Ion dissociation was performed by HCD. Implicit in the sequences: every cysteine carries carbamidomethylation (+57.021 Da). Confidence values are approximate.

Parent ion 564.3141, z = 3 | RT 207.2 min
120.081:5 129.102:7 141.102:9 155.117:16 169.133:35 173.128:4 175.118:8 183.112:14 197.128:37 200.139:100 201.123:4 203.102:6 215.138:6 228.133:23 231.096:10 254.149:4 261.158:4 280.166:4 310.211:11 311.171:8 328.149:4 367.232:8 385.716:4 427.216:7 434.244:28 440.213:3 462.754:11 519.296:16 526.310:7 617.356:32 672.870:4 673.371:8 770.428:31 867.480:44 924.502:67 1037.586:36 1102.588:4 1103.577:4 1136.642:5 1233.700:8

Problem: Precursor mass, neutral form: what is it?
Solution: Evaluating 3 × (m/z − 1.00728) gives 1689.920 Da.

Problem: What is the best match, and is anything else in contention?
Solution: NITEPVLGPPFTHLR
Assignment confidence: 0.99

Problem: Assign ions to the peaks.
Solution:
200.139 → a2
924.502 → y8
867.480 → y7
197.128 → internal PV
1037.586 → y9
169.133 → internal PV-CO
617.356 → y11++
770.428 → y6
434.244 → y7++
228.133 → b2
519.296 → y9++
310.211 → internal PVL
462.754 → y8++
231.096 → internal TE
673.371 → y5
1233.700 → y11
311.171 → b3-H2O
367.232 → internal PVLG
175.118 → y1
427.216 → internal TEPV
526.310 → y4
203.102 → internal TE-CO
215.138 → internal IT
120.081 → imm. F
328.149 → internal TEP
385.716 → y6++
672.870 → y12-H2O++
440.213 → b4-H2O

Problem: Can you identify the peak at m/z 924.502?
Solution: m/z 924.502 is identified as y8, representing the last 8 residues (GPPFTHLR), charge 1+.